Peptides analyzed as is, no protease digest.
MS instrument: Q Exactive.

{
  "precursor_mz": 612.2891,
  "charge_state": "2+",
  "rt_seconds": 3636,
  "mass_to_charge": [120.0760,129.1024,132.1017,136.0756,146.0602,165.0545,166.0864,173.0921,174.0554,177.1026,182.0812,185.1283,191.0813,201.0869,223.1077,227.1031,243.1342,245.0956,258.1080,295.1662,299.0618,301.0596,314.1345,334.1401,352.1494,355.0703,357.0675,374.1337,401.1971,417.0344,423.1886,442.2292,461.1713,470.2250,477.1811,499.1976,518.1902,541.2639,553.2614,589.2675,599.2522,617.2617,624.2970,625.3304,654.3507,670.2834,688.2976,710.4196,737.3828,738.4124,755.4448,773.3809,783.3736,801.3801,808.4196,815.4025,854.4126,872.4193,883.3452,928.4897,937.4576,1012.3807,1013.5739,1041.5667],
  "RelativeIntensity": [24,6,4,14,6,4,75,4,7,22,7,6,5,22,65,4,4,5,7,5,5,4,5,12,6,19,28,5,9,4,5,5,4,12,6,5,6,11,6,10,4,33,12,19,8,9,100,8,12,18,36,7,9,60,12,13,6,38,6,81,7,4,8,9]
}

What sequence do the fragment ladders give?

Precursor record: m/z 612.2891 | charge 2+ | neutral mass 1222.564 Da.

The y-ion series, read from the C-terminus, with a start of 19.018 (water plus a proton):
y1 166.0864: +147.0686 = F
y2 223.1077: +57.0213 = G
y3 352.1494: +129.0417 = E
y4 423.1886: +71.0392 = A
From the end of the y ladder to the whole peptide (MH+): 800.38 = a gap that this step does not resolve

The b series goes from the N-terminus, and its starting value is a proton (1.007):
b2 245.0956: +244.0883 = a gap consistent with D + E, or M(+15.99) + P
b3 374.1337: +129.0381 = E
b4 461.1713: +87.0376 = S
b5 518.1902: +57.0189 = G
b6 617.2617: +99.0715 = V
b7 688.2976: +71.0359 = A
b8 801.3801: +113.0825 = L/I
b9 872.4193: +71.0392 = A
Between the last b ion and the whole peptide (MH+ - H2O): 333.14 = a gap consistent with F + W

From these steps alone: <244.0883>ESGVALAEGF. Mass does not tell L from I, so L stands for either.

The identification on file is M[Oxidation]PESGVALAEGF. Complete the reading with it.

The gap of 244.0883 is M[Oxidation]P, calculated 244.088.
Whole peptide: calculated 1222.554 Da, measured 1222.564.

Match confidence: 0.99
Annotation:
mz,ion
166.09,y1
223.11,y2
352.15,y3
423.19,y4
245.10,b2
374.13,b3
461.17,b4
518.19,b5
617.26,b6
688.30,b7
801.38,b8
872.42,b9
334.14,y3-H2O
553.26,b6-CH4SO
599.25,b6-H2O
624.30,b7-CH4SO
670.28,b7-H2O
737.38,b8-CH4SO
783.37,b8-H2O
808.42,b9-CH4SO
854.41,b9-H2O
937.46,b10-CH4SO
589.27,a6
173.09,AE-CO internal
185.13,AL internal
201.09,AE internal
227.10,PE internal
258.11,AEG internal
314.13,PES internal
470.23,PESGV internal
541.26,PESGVA internal